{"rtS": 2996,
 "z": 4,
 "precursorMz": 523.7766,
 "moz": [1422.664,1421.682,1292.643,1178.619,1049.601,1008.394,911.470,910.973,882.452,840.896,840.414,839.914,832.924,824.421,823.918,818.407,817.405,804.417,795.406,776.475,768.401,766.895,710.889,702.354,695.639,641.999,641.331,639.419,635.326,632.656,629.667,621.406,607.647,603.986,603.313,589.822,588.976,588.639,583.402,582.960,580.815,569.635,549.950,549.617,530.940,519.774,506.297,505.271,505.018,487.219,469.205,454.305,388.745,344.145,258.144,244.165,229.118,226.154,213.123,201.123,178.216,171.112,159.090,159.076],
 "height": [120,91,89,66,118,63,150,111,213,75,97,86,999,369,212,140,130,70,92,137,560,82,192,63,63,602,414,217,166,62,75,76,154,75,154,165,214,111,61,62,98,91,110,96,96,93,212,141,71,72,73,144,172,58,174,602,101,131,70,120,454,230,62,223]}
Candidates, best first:
1) GITGVEDK(+114.04)ESWHGKPLPK	99%
Mods: a diglycine remnant of ubiquitin on K8; Chemical formula: C93H146N26O29; Monoisotopic mass: 2091.0749 Da; Error: +1.1 ppm; Bond coverage: 12 of 17; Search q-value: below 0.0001; Source protein: Transketolase (TKT, P29401); Location: 247-264; Observed mass: 2091.077 Da; Order not shown by the fragments: G1-I2, S10-W11, G13-K14, P15-L16, P17-K18
Labelled peaks: 159.08 int(TG) | 159.09 imm(W) | 171.11 b2 | 201.12 int(VE-CO) | 226.15 y2-H2O | 229.12 int(VE) | 244.17 y2 | 258.14 int(TGV) | 344.15 int(VED) | 388.75 y7^2 | 454.31 y4 | 580.82 y10-H2O^2 | 588.64 y14^3 | 588.98 y14^3+i | 589.82 y10^2 | 607.65 y15^3 | 639.42 y6 | 641.33 y16^3 | 710.89 y11^2 | 768.40 y12^2 | 776.48 y7 | 823.92 y13-H2O^2 | 824.42 y13-NH3^2 | 832.92 y13^2 | 882.45 y14^2 | 910.97 y15^2 | 911.47 y15^2+i | 1049.60 y9 | 1178.62 y10

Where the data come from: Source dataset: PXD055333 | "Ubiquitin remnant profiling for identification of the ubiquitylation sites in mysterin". The sample analysed here came from Homo sapiens. The sample: strain: HEK293T; material: cells; genotype: mysterin RZ finger mutant (H4509A) overexpression; extract: K-ε-GG ubiquitin remnant peptide enrichment. Protein digestion was performed with trypsin. Spectra were acquired by HCD fragmentation; the instrument was Orbitrap Fusion Lumos.